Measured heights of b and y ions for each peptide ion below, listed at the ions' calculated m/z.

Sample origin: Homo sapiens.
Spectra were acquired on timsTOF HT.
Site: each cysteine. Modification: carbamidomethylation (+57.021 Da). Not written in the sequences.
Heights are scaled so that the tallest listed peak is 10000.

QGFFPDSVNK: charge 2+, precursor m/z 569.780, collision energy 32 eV
261.16:658 "y(2)"
333.16:1368 "b(3)"
360.22:234 "y(3)"
447.26:1035 "y(4)"
480.22:346 "b(4)"
562.28:1372 "y(5)"
577.28:190 "b(5)"
659.34:10000 "y(6)"
779.34:251 "b(7)"
806.40:1169 "y(7)"
878.40:260 "b(8)"
953.47:537 "y(8)"
992.45:316 "b(9)"
1010.49:485 "y(9)"

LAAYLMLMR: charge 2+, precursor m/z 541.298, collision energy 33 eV
419.24:6641 "y(3)"
550.28:4766 "y(4)"
663.35:10000 "b(6)"
663.37:4375 "y(5)"
826.43:4531 "y(6)"
897.47:3438 "y(7)"
968.51:4453 "y(8)"

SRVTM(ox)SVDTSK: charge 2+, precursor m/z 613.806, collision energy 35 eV
234.14:9102 "y(2)"
335.19:9888 "y(3)"
450.22:4832 "y(4)"
591.29:10000 "b(5)"
636.32:4607 "y(6)"
678.32:4495 "b(6)"
777.39:7192 "b(7)"
892.42:7417 "b(8)"
993.47:5508 "b(9)"

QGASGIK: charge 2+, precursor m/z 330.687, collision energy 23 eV
260.20:1510 "y(2)"
317.22:3882 "y(3)"
401.18:1159 "b(5)"
404.25:6768 "y(4)"
475.29:3801 "y(5)"
514.26:1348 "b(6)"
532.31:10000 "y(6)"

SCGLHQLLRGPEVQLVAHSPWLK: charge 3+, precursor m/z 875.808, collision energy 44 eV
248.07:3872 "b(2)"
305.09:2129 "b(3)"
418.18:2644 "b(4)"
446.28:5225 "y(3)"
533.28:3096 "b(9)++"
543.33:7612 "y(4)"
555.23:6519 "b(5)"
561.80:3096 "b(10)++"
630.36:2323 "y(5)"
674.84:2517 "b(12)++"
683.29:4258 "b(6)"
724.38:3936 "b(13)++"
752.42:5288 "y(13)++"
767.42:3096 "y(6)"
788.41:4775 "b(14)++"
796.38:4128 "b(7)"
838.46:4517 "y(7)"
844.95:5679 "b(15)++"
858.98:3484 "y(15)++"
894.48:5483 "b(16)++"
909.46:1871 "b(8)"
930.00:6260 "b(17)++"
937.53:3096 "y(8)"
972.06:6323 "y(17)++"
998.53:4968 "b(18)++"
1036.09:9160 "y(18)++"
1042.05:3032 "b(19)++"
1050.61:2000 "y(9)"
1090.57:4128 "b(20)++"
1104.62:2581 "y(19)++"
1122.58:4839 "b(10)"
1178.67:2839 "y(10)"
1183.61:10000 "b(21)++"
1189.68:4258 "y(21)++"
1240.16:5420 "b(22)++"
1447.75:2839 "b(13)"

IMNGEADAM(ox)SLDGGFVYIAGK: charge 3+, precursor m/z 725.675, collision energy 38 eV
204.13:2014 "y(2)"
245.13:3252 "b(2)"
275.17:7207 "y(3)"
359.17:1555 "b(3)"
388.26:9468 "y(4)"
399.23:1943 "y(7)++"
416.20:2861 "b(4)"
545.24:3745 "b(5)"
551.32:8374 "y(5)"
613.82:1696 "y(12)++"
616.28:1484 "b(6)"
650.39:5688 "y(6)"
687.34:2367 "y(13)++"
731.30:8022 "b(7)"
797.46:1449 "y(7)"
802.34:6680 "b(8)"
854.48:1908 "y(8)"
880.41:2014 "y(17)++"
911.50:10000 "y(9)"
949.38:3181 "b(9)"
965.95:5547 "y(19)++"
1026.53:9790 "y(10)"
1036.41:1979 "b(10)"
1139.61:5938 "y(11)"
1149.49:1025 "b(11)"
1226.64:3816 "y(12)"
1264.52:1837 "b(12)"
1373.68:1131 "y(13)"
1378.56:2120 "b(14)"
1525.63:2333 "b(15)"

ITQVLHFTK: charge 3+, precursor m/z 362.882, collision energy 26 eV
248.16:7021 "y(2)"
266.65:10000 "y(4)++"
395.23:7739 "y(3)"
532.29:6191 "y(4)"
645.37:7856 "y(5)"
744.44:6309 "y(6)"

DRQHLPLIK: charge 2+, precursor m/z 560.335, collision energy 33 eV
260.20:2590 "y(2)"
272.14:782 "b(2)"
373.28:1235 "y(3)"
400.19:939 "b(3)"
470.33:3496 "y(4)"
537.25:5220 "b(4)"
583.42:1287 "y(5)"
650.34:10000 "b(5)"
720.48:1305 "y(6)"
747.39:1235 "b(6)"
848.54:765 "y(7)"
860.47:4922 "b(7)"
973.56:1270 "b(8)"

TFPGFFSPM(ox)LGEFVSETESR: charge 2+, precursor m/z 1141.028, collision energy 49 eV
249.12:327 "b(2)"
262.15:352 "y(2)"
346.18:673 "b(3)"
391.19:388 "y(3)"
403.20:372 "b(4)"
492.24:685 "y(4)"
550.27:1201 "b(5)"
621.28:605 "y(5)"
697.33:480 "b(6)"
708.32:1733 "y(6)"
784.37:1854 "b(7)"
807.38:426 "y(7)"
881.42:141 "b(8)"
954.45:420 "y(8)"
1028.45:170 "b(9)"
1083.50:263 "y(9)"
1140.52:785 "y(10)"
1141.54:10000 "b(10)"
1198.56:189 "b(11)"
1253.60:295 "y(11)"
1327.60:102 "b(12)"
1400.64:282 "y(12)"
1474.67:215 "b(13)"
1497.69:618 "y(13)"
1573.74:269 "b(14)"
1584.72:519 "y(14)"
1660.77:131 "b(15)"

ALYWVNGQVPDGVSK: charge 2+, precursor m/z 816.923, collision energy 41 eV
234.14:588 "y(2)"
333.21:235 "y(3)"
348.19:4089 "b(3)"
390.23:1562 "y(4)"
505.26:594 "y(5)"
534.27:4319 "b(4)"
602.31:10000 "y(6)"
633.34:2067 "b(5)"
701.38:2090 "y(7)"
747.38:869 "b(6)"
804.40:672 "b(7)"
829.44:342 "y(8)"
886.46:3652 "y(9)"
932.46:790 "b(8)"
1000.51:7617 "y(10)"
1031.53:795 "b(9)"
1099.57:1586 "y(11)"
1128.58:196 "b(10)"
1285.65:952 "y(12)"
1300.63:168 "b(12)"
1399.70:291 "b(13)"
1448.72:902 "y(13)"

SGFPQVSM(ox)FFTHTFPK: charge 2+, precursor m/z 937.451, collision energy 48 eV
244.17:5889 "y(2)"
292.13:6577 "b(3)"
389.18:2632 "b(4)"
391.23:2598 "y(3)"
492.28:3652 "y(4)"
517.24:3718 "b(5)"
616.31:9438 "b(6)"
629.34:5098 "y(5)"
703.34:4473 "b(7)"
730.39:7173 "y(6)"
850.38:2335 "b(8)"
877.46:5562 "y(7)"
997.44:2698 "b(9)"
1024.53:5527 "y(8)"
1144.51:1415 "b(10)"
1171.56:1086 "y(9)"
1245.56:1809 "b(11)"
1258.59:10000 "y(10)"
1357.66:2401 "y(11)"
1382.62:1151 "b(12)"
1483.67:1217 "b(13)"
1485.72:1086 "y(12)"
1582.77:888 "y(13)"
1630.74:1415 "b(14)"